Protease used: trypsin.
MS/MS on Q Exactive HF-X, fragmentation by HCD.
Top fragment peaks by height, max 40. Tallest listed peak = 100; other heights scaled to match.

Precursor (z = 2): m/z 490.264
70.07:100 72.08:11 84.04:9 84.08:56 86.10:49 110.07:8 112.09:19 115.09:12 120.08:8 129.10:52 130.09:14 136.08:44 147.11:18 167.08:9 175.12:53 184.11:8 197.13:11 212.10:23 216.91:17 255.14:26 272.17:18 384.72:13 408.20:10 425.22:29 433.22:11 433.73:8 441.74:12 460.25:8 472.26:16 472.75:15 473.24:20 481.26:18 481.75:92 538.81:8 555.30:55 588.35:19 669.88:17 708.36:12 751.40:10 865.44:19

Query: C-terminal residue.
R, arginine.

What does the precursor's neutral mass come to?
The m/z less the proton mass (1.00728), all multiplied by 2, is 978.513 Da.

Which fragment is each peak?
175.12 = y1 +R, 272.17 = y2 +P, 555.30 = y4 +PW, 384.72 = y6^2+ +GR, 441.74 = y7^2+ +N, 212.10 = b2 +PN, 425.22 = b4 +GR, 708.36 = b6 +PW, 255.14 = y2-NH3, 751.40 = y6-NH3, 865.44 = y7-NH3, 433.22 = y7-NH3^2+, 408.20 = b4-NH3, 184.11 = a2, 481.26 = prec-H2O^2+, 481.75 = prec-NH3^2+, 70.07 = imm(P), 112.09 = imm(R-NH3)

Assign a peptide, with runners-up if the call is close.
PNGRPWPR, 0.99

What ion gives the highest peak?
That peak, m/z 70.07, is imm(P): the immonium ion of proline.

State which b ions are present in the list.
b2, b4 and b6.

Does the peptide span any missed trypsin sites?
Zero missed sites.